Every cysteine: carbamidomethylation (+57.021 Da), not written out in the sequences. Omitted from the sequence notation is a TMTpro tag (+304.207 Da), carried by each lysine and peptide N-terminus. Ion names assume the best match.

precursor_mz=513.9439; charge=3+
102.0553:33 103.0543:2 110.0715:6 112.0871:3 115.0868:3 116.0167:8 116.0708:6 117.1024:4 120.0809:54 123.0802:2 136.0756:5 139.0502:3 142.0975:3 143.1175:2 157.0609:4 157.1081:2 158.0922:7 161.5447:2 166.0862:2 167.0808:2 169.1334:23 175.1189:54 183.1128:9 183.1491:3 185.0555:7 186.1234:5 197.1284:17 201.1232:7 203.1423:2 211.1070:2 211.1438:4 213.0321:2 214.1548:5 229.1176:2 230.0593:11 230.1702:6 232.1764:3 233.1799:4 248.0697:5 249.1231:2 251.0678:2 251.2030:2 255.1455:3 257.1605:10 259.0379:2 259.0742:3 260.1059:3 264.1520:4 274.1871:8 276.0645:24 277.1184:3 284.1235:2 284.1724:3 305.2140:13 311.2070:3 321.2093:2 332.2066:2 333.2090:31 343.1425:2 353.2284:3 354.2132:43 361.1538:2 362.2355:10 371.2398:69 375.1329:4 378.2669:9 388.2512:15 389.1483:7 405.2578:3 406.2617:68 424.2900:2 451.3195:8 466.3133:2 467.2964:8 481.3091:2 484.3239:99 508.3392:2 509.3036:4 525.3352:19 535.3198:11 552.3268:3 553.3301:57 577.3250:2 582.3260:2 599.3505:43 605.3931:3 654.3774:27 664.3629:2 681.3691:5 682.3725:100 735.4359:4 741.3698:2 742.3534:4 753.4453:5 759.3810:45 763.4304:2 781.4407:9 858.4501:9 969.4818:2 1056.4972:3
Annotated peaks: 175.1189 y1 +R, 274.1871 y2 +V, 371.2398 y3 +P, 186.1234 y3++, 484.3239 y4 +L, 599.3505 y5 +D, 759.3810 y6 +C, 858.4501 y7 +V, 406.2617 b1 +T, 553.3301 b2 +F, 682.3725 b3 +E, 781.4407 b4 +V, 1056.4972 b6 +CD, 157.1081 y1-H2O, 158.0922 y1-NH3, 257.1605 y2-NH3, 353.2284 y3-H2O, 354.2132 y3-NH3, 466.3133 y4-H2O, 467.2964 y4-NH3, 582.3260 y5-NH3, 741.3698 y6-H2O, 742.3534 y6-NH3, 969.4818 y8-H2O, 535.3198 b2-H2O, 664.3629 b3-H2O, 763.4304 b4-H2O, 378.2669 a1, 525.3352 a2, 654.3774 a3, 753.4453 a4, 169.1334 int(PV-CO), 183.1491 int(LP-CO), 197.1284 int(PV), 201.1232 int(EV-CO), 211.1070 int(EV-H2O), 211.1438 int(LP), 229.1176 int(EV), 248.0697 int(CD-CO), 249.1231 int(FE-CO), 260.1059 int(VC), 276.0645 int(CD), 277.1184 int(FE), 375.1329 int(VCD), 389.1483 int(EVC), 102.0553 imm E, 112.0871 imm R-NH3, 120.0809 imm F, 305.2140 intact tag
Interpretation: TFEVCDLPVR
Confidence in the match: 0.99
Mods: only the fixed ones; Calculated mass: 1538.8088 Da; Error: +0.7 ppm; Matched intensity: 80%; From protein: Coatomer subunit beta' (COPB2, P35606); Protein positions: 52-61; Neutral mass: 1538.810 Da; Residues the ladder does not order: none

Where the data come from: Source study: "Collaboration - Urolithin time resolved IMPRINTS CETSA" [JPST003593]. Sample from Homo sapiens. HEK293 cells treated, heat-challenged (IMPRINTS-CETSA), soluble proteins digested, TMT16-labelled, pooled and fractionated offline; fractions analysed by LC-MS/MS on a Q Exactive. Sample conditions: strain: HEK293; material: cells; fraction: 8. The peptides come from proteins digested with trypsin. MS/MS on Q Exactive, fragmentation by HCD.